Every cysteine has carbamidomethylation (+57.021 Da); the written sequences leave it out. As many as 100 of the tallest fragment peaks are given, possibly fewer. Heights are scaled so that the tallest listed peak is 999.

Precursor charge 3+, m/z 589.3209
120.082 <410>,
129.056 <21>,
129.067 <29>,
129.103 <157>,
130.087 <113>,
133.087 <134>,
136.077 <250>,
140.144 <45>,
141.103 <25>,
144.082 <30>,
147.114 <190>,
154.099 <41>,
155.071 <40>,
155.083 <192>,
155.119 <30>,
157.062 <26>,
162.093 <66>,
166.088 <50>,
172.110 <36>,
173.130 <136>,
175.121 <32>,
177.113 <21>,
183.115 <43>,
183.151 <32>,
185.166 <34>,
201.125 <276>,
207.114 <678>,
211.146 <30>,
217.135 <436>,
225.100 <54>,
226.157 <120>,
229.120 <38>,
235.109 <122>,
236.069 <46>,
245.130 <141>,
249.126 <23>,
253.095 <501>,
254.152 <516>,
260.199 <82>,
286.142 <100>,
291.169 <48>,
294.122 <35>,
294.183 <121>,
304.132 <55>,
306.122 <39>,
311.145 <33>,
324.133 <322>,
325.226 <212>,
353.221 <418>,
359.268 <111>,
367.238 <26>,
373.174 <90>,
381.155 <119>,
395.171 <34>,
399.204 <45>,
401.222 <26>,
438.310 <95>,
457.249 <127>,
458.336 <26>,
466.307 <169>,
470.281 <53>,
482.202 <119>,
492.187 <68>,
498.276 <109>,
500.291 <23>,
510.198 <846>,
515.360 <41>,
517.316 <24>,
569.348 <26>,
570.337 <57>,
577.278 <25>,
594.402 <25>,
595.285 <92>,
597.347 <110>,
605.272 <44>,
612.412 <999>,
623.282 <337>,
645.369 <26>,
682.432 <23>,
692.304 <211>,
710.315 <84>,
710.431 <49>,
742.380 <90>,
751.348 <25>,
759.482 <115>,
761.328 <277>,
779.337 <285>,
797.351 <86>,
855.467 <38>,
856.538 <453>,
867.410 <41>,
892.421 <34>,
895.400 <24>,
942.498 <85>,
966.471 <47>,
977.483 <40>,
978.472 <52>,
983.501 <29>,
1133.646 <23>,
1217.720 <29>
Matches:
1) DHAGEISSLPFPGVVLK	0.99
Modifications: none | Formula: C81H128N20O24 | Calculated monoisotopic mass: 1764.9410 Da | Backbone bonds with an ion: 15 of 16 | Protein: FYN-binding protein 1 (FYB1, O15117) | Protein positions: 249-265 | Organism: Homo sapiens | Observed mass: 1764.941 Da
Peak identities: y1+ at 147.114, y2+ at 260.199, y3+ at 359.268, y4+ at 458.336, y5+ at 515.360, y6+ at 612.412, y7+ at 759.482, y8+ at 856.538, b2+ at 253.095, b3+ at 324.133, b4+ at 381.155, b5+ at 510.198, b6+ at 623.282, b7+ at 710.315, b8+ at 797.351, y1-H2O+ at 129.103, y1-NH3+ at 130.087, b3-H2O+ at 306.122, b5-H2O+ at 492.187, b6-H2O+ at 605.272, b7-H2O+ at 692.304, b8-H2O+ at 779.337, b9-H2O+ at 892.421, a2+ at 225.100, a5+ at 482.202, a6+ at 595.285, int. AG at 129.067, int. PG at 155.083, int. IS-CO at 173.130, int. IS-H2O at 183.115, int. LP-CO at 183.151, int. IS at 201.125, int. LP at 211.146, int. PF-CO at 217.135, int. PF at 245.130, int. PGV at 254.152, int. PGVV at 353.221, int. HAGE at 395.171, int. PFPG at 399.204, int. FPGV at 401.222, int. PGVVL at 466.307, int. PFPGV at 498.276, int. PFPGVV at 597.347, Imm-F at 120.082

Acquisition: The sample under study is from Homo sapiens. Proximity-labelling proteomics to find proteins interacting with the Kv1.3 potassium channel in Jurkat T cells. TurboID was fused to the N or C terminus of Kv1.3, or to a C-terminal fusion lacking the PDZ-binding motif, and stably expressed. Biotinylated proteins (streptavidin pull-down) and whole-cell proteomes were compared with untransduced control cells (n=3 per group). Digestion of the proteins employed trypsin. MS used: Q Exactive. Fragment peaks have been charge-reduced to 1+ wherever their charge could be determined.